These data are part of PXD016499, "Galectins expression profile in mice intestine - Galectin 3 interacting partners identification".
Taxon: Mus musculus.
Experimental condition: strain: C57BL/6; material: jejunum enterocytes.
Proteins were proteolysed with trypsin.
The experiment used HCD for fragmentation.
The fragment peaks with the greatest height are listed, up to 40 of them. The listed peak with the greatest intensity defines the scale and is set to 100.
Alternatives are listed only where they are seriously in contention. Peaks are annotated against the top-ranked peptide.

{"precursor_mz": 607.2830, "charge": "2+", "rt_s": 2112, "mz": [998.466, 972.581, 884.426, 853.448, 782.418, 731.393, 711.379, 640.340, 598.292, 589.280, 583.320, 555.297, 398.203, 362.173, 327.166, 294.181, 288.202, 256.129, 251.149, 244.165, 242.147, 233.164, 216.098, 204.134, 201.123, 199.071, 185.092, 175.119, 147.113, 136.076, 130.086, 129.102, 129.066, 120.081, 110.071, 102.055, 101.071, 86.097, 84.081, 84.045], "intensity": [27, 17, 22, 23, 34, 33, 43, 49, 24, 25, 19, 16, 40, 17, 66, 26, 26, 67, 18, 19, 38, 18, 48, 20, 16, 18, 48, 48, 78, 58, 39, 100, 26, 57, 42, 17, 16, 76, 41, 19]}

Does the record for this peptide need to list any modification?
No, none.

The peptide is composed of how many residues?
10 residues in total.

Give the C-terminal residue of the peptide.
Lysine, written K.

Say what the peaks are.
147.113 -> y1, 294.181 -> y2, 555.297 -> y4, 884.426 -> y7, 998.466 -> y8, 216.098 -> b2, 129.102 -> y1-H2O, 130.086 -> y1-NH3, 199.071 -> b2-NH3, 84.045 -> imm. Q-NH3, 84.081 -> imm. K-NH3, 101.071 -> imm. Q, 120.081 -> imm. F

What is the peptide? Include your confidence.
- TNNSNQNFFK	99%

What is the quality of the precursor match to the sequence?
The calculated m/z equals 607.2835; accordingly, the error equals -0.7 ppm.